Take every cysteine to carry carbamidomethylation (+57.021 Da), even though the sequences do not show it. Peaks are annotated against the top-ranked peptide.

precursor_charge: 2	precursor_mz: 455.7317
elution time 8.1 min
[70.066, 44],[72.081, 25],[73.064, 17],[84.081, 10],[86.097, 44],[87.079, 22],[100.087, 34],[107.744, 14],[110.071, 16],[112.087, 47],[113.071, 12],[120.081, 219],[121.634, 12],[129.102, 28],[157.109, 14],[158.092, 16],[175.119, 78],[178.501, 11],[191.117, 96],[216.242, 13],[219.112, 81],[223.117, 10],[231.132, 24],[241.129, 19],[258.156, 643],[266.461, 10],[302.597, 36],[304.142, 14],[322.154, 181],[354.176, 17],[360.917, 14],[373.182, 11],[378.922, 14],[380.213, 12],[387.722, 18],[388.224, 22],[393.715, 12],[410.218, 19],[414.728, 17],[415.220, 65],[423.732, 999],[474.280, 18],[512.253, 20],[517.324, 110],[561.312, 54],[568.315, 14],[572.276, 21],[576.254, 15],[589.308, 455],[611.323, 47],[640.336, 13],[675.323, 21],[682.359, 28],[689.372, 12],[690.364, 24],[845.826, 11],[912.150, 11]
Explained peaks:
y1 175.119
y2 322.154
b2 219.112
b4 474.280
b5 589.308
y1-18 157.109
y1-17 158.092
y2-64 258.156
y2-18 304.142
y3-64 373.182
y4-17 576.254
y5-17 675.323
a2 191.117
a5 561.312
precursor-64^2 423.732
imm. V 72.081
imm. R-17 112.087
imm. F 120.081
Shortlist:
1. FAVRDM(+15.99)R (0.95)
Modified residues: oxidation on M6
Molecular formula: C38H63N13O11S
Explained intensity: 77%
Bond coverage: 4 of 6
Protein's organism: Aspergillus brasiliensis
Neutral mass: 909.449 Da
Residues the ladder does not order: F1-A2, V3-R4

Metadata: The sample was taken from Aspergillus brasiliensis CBS 101740. Sample details: strain: CBS 101740; material: conidia; treatment: untreated control; dose: 0 J/cm2. Peptides were generated by digestion with trypsin. Spectra were acquired on Q Exactive HF.